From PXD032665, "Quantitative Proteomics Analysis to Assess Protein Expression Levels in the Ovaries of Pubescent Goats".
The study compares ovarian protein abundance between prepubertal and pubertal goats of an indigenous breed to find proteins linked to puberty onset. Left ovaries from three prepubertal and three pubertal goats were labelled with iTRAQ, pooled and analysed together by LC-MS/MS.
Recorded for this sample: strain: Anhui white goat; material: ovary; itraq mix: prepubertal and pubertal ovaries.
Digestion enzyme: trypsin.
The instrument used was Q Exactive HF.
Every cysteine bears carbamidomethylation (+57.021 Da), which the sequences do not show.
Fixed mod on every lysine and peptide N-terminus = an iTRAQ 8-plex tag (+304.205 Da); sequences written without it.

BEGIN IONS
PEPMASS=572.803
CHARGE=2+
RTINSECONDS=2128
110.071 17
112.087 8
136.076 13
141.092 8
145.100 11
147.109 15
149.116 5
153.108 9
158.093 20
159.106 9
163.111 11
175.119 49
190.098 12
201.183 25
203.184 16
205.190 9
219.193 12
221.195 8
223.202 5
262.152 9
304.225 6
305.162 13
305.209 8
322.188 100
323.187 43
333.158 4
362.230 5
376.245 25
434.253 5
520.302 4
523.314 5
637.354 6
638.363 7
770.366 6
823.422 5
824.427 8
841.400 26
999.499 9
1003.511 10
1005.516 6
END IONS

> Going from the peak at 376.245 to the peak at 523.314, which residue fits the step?
Measured gap 147.069 versus residue mass 147.068: a match to phenylalanine (F).

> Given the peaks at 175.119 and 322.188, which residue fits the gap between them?
The gap is 147.069, which matches phenylalanine (F), residue mass 147.068.

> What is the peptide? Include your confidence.
  AFNADFR (confidence 95%)

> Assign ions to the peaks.
175.119 = y1; 322.188 = y2; 376.245 = b1; 523.314 = b2; 637.354 = b3; 823.422 = b5; 158.093 = y1-NH3; 305.162 = y2-NH3; 112.087 = imm(R-NH3); 305.209 = whole tag

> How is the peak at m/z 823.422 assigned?
That peak, m/z 823.422, is b5: the first 5 residues (AFNAD), charge 1+.

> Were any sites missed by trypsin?
It has none.

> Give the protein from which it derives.
D(1A) dopamine receptor (A0A8C2P1H0), residues 375 to 381 (other genes whose proteins hold it: 4).